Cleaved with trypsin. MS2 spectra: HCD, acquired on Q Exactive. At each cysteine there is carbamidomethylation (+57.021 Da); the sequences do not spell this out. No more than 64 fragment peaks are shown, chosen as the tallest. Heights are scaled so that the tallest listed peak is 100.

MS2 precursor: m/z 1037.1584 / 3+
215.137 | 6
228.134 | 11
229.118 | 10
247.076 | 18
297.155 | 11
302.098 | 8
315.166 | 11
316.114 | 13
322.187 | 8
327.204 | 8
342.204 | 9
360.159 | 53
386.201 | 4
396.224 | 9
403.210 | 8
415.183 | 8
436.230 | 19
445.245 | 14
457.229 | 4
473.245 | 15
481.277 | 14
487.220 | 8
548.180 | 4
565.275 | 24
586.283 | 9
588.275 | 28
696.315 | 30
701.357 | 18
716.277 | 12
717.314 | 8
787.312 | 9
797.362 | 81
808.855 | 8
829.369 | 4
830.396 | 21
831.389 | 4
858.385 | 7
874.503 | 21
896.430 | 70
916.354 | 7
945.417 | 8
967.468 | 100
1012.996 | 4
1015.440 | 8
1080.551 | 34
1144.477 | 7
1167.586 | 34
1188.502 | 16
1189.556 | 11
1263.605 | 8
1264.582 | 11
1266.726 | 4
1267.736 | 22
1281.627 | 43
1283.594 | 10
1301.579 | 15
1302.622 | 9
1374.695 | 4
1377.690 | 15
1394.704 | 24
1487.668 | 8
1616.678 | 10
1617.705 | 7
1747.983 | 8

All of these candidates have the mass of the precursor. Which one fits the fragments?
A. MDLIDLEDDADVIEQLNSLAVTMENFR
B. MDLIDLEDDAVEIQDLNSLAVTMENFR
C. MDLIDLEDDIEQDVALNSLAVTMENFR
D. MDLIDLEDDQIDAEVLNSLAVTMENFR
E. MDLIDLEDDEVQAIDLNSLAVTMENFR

D, i.e. MDLIDLEDDQIDAEVLNSLAVTMENFR.

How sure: confident
Ion assignments:
internal LN 228.134
internal DL 229.118
b2 247.076
internal LNS-H2O 297.155
internal LNS 315.166
internal DAE 316.114
y2 322.187
internal VLN 327.204
internal DLI 342.204
b3 360.159
internal NSLA 386.201
internal DAEV 415.183
y3 436.230
a4 445.245
internal DLID 457.229
b4 473.245
y4 565.275
b5 588.275
y5 696.315
b6 701.357
y6 797.362
b7 830.396
y7 896.430
b8 945.417
y8 967.468
y9 1080.551
y10 1167.586
b10 1188.502
y11-H2O 1263.605
y11 1281.627
b11-H2O 1283.594
b11 1301.579
y12-NH3 1377.690
y12 1394.704
b13 1487.668